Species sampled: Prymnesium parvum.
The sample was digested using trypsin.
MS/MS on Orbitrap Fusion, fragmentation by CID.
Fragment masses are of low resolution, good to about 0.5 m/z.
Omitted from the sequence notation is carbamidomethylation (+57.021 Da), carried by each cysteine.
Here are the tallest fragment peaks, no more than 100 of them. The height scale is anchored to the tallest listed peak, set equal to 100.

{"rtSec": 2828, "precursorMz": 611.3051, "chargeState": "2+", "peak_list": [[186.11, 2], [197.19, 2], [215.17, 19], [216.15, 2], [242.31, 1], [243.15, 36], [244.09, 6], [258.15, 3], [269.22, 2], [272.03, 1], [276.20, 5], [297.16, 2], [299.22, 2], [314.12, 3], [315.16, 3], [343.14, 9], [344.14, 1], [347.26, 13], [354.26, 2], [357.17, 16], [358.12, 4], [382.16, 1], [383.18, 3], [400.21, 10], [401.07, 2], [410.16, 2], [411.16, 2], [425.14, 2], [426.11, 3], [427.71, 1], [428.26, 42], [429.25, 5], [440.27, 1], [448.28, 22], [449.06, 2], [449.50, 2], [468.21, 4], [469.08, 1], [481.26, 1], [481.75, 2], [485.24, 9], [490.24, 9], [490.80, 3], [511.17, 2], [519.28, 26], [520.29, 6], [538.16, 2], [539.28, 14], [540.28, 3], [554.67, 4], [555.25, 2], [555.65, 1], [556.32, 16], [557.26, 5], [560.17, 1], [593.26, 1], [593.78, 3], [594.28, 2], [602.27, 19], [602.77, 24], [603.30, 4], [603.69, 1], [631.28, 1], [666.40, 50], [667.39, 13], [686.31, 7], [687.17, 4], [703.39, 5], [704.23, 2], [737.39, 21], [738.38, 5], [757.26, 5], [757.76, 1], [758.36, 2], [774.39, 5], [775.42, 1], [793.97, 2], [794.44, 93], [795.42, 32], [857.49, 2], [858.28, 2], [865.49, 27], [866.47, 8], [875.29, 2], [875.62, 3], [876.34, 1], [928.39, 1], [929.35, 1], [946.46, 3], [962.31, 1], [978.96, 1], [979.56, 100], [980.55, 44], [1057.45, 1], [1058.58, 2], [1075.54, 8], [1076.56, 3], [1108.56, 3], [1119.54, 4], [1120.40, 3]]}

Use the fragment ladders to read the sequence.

A precursor at m/z 611.3051 with charge 2+ means a neutral mass of 1220.596 Da.

y series read C-terminus first; origin at water plus a proton (19.018):
y2 276.20: +257.18 = a gap that could be A + W, or C(+57.02) + P, or E + K/Q, or R + T
y3 347.26: +71.06 = A
y4 448.28: +101.02 = T
y5 519.28: +71.00 = A
y6 666.40: +147.12 = F
y7 737.39: +70.99 = A
y8 794.44: +57.05 = G
y9 865.49: +71.05 = A
y10 979.56: +114.07 = N
y11 1108.56: +129.00 = E
How far from the last y ion to MH+? 113.04 = L/I

Reading the b ions from the N-terminus, with a proton (1.007) as the start:
b2 243.15: +242.14 = a gap that could be E + L/I, or K/Q + N
b3 357.17: +114.02 = N
b4 428.26: +71.09 = A
b5 485.24: +56.98 = G
b6 556.32: +71.08 = A
b7 703.39: +147.07 = F
b8 774.39: +71.00 = A
b10 946.46: +172.07 = a gap that could be A + T, or D + G
b11 1075.54: +129.08 = E
Last b ion to whole peptide (MH+, less water): 128.05 = K/Q

The matched peptide reads LENAGAFATAEK and has a calculated mass of 1220.604 Da. Telling L from I or K from Q takes more than these masses.

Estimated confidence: confident
Ions assigned: y2 (276.20), y3 (347.26), y4 (448.28), y5 (519.28), y6 (666.40), y7 (737.39), y8 (794.44), y9 (865.49), y10 (979.56), y10++ (490.24), y11 (1108.56), b2 (243.15), b3 (357.17), b4 (428.26), b5 (485.24), b6 (556.32), b7 (703.39), b8 (774.39), b10 (946.46), b11 (1075.54), y2-H2O (258.15), b5-NH3 (468.21), b6-NH3 (539.28), b7-NH3 (686.31), a2 (215.17), a4 (400.21), precursor-H2O++ (602.27), b3 isotope (358.12), b4 isotope (429.25), b5-NH3 isotope (469.08), y5 isotope (520.29), b6-NH3 isotope (540.28), b6 isotope (557.26), y6 isotope (667.39), b7-NH3 isotope (687.17), b7 isotope (704.23), y7 isotope (738.38), b8 isotope (775.42), y8 isotope (795.42), y9 isotope (866.47), y10 isotope (980.55), b11 isotope (1076.56)